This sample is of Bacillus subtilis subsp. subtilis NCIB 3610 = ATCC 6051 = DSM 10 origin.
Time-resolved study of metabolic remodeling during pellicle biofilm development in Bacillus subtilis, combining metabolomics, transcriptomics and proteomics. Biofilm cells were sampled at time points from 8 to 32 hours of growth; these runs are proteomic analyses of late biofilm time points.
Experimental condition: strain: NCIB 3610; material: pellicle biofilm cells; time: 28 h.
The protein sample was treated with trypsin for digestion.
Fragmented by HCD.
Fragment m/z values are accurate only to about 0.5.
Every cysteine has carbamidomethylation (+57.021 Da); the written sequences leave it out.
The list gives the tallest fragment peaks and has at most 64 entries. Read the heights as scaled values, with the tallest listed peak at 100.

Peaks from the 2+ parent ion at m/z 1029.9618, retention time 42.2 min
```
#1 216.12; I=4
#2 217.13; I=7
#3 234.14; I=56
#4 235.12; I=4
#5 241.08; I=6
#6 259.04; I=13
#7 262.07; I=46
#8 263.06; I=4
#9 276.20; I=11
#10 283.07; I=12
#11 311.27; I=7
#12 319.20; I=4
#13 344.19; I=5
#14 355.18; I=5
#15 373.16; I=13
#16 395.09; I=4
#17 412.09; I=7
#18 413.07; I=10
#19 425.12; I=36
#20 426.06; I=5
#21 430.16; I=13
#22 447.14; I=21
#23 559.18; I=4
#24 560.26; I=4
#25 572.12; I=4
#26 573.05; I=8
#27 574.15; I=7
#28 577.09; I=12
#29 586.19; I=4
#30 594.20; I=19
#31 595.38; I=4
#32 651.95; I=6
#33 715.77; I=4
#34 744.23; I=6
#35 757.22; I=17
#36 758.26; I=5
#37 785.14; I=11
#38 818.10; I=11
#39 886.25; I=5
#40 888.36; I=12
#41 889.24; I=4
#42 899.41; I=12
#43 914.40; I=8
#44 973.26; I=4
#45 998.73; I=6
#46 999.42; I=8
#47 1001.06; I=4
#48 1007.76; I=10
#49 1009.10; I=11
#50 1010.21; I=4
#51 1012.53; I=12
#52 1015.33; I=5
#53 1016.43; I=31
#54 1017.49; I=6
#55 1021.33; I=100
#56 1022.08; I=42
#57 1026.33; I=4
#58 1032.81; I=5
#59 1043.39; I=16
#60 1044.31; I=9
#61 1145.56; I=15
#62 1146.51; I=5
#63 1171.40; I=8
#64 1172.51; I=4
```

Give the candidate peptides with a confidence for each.
NFYFGREEQMYFGNTR, probability 99%

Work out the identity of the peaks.
y2 276.20, y4 447.14, y5 594.20, y6 757.22, y7 888.36, y8 1016.43, y9 1145.56, y11^2 715.77, y13^2 818.10, y14^2 899.41, b2 262.07, b3 425.12, b4 572.12, b7 914.40, b8 1043.39, b9 1171.40, y2-17 259.04, y3-17 373.16, y4-17 430.16, y8-17 999.42, b8-17 1026.33, a2 234.14, p-18^2 1021.33, b3 13C 426.06, y5 13C 595.38, y6 13C 758.26, y7 13C 889.24, y8 13C 1017.49, b8 13C 1044.31, y9 13C 1146.51, b9 13C 1172.51

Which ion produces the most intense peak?
The ion p-18^2 gives the peak at m/z 1021.33; it corresponds to the whole peptide after loss of water.

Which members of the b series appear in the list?
b2, b3, b4, b7, b8 and b9.